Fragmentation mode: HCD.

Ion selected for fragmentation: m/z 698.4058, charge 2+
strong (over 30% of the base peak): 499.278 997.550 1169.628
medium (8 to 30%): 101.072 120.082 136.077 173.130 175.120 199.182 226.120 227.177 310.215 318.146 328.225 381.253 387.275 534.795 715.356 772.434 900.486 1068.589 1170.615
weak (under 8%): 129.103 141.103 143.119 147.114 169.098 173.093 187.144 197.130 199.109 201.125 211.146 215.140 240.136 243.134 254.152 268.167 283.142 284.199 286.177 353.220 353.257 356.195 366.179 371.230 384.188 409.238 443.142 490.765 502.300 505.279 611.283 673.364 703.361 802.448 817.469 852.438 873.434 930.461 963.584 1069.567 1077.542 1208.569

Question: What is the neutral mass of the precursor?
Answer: (m/z − 1.00728) × 2 = 1394.797 Da.

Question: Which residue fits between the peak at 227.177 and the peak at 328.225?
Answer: Delta = 101.048; match: threonine (T) (residue mass 101.048).

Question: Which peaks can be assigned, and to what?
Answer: 997.550 = y9, 499.278 = y9++, 1169.628 = y11, 199.182 = a2, 227.177 = b2, 310.215 = b3-H2O, 772.434 = y7, 328.225 = b3, 1068.589 = y10, 175.120 = y1, 381.253 = b4-H2O, 226.120 = int PQ, 387.275 = y3, 534.795 = y10++, 101.072 = Imm-Q, 900.486 = y8, 215.140 = int LT, 490.765 = y9-NH3++, 169.098 = int AP, 173.093 = int TA, 197.130 = int LT-H2O, 286.177 = int LTA, 268.167 = int LTA-H2O, 502.300 = y4, 141.103 = int AP-CO, 187.144 = int LT-CO, 283.142 = int PQG, 611.283 = int PQGNVD

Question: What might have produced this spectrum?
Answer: LLTAPQGNVDLVR - 0.99

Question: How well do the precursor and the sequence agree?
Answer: The theoretical value, m/z 698.4014, yields a relative error of +6.4 ppm.